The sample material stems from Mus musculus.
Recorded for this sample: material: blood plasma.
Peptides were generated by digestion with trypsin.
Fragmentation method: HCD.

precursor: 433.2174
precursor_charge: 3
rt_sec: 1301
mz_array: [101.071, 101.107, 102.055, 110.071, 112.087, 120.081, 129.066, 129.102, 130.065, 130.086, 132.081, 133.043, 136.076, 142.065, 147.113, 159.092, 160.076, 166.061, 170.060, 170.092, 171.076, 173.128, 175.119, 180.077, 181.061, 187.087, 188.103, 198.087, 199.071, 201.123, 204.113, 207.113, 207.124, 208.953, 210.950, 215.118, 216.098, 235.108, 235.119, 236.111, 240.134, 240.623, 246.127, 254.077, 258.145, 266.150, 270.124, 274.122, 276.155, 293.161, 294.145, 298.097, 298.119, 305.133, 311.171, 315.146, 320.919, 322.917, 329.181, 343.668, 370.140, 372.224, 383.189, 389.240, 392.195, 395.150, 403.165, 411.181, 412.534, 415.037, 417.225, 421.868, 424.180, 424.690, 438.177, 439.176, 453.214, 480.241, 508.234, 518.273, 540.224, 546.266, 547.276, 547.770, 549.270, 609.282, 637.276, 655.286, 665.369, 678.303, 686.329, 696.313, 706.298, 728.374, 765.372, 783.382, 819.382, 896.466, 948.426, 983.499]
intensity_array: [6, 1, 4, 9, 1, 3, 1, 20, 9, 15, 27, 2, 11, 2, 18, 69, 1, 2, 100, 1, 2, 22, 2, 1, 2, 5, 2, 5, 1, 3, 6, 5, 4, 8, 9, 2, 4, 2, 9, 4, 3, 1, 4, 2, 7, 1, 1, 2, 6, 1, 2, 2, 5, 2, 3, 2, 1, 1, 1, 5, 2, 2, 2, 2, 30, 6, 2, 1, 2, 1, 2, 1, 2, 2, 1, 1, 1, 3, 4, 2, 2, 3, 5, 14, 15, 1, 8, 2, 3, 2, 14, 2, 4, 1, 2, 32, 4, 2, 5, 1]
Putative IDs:
1. WQSLPHC(+57.02)IEK	confident
Bonds covered: 8 of 9
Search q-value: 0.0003
Protein: Complement factor H-related protein C (Cfhr4, Q0KHD3)
Location: 559-568
Organism: Mus musculus
Neutral mass: 1296.630 Da
Order taken from the database: W1-Q2
Peak assignments:
ion	m/z
y1	147.113
y2	276.155
y3	389.240
y4	549.270
y5	686.329
y5^2	343.668
y6	783.382
y6^2	392.195
y7	896.466
y8	983.499
b2	315.146
y1-H2O	129.102
y1-NH3	130.086
y2-H2O	258.145
y6-H2O	765.372
y6-H2O^2	383.189
y9-H2O^2	547.276
y9-NH3^2	547.770
b2-NH3	298.119
internal QSL-H2O	311.171
internal QSL	329.181
internal PHC(+57.02)	395.150
internal C(+57.02)IE	403.165
internal HC(+57.02)I	411.181
internal LPHC(+57.02)	508.234
internal HC(+57.02)IE	540.224
internal PHC(+57.02)IE	637.276
Imm-Q	101.071
Imm-K	101.107
Imm-E	102.055
Imm-H	110.071
Imm-C(cam)	133.043
Imm-W	159.092